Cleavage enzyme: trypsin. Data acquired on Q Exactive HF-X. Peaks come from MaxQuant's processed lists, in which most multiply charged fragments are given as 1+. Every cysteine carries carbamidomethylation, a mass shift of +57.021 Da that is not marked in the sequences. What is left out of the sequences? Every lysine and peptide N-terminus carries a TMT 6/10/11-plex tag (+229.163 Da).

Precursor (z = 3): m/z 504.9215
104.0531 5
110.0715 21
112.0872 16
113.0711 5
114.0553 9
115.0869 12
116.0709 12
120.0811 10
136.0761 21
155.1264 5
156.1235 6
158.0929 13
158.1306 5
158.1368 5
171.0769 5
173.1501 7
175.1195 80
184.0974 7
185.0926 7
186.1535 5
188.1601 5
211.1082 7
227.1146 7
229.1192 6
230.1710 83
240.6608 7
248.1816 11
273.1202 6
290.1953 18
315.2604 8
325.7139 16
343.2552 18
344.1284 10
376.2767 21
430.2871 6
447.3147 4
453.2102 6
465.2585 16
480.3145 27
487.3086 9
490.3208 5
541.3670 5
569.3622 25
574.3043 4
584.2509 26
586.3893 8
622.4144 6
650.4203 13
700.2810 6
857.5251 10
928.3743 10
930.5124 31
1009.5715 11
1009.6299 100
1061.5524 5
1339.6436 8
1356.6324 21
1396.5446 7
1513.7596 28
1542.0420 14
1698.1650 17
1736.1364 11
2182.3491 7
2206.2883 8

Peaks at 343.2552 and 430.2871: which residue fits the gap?
Difference 87.0319, in line with serine (S) (residue mass 87.0320).

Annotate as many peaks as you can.
imm M (104.0531); imm R-NH3 (112.0872); imm Y (136.0761); y1-NH3 (158.0929); y1 (175.1195); cleaved tag (230.1710); y2-NH3 (273.1202); a1 (315.2604); b1 (343.2552); int PMD (344.1284); b2 (430.2871); y3 (453.2102); b6^2 (465.2585); b3-NH3 (569.3622); y4 (584.2509); b3 (586.3893)

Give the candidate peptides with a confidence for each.
ISRPMDMYDR
ID confidence: very strong, 99%

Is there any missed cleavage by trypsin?
No site was missed.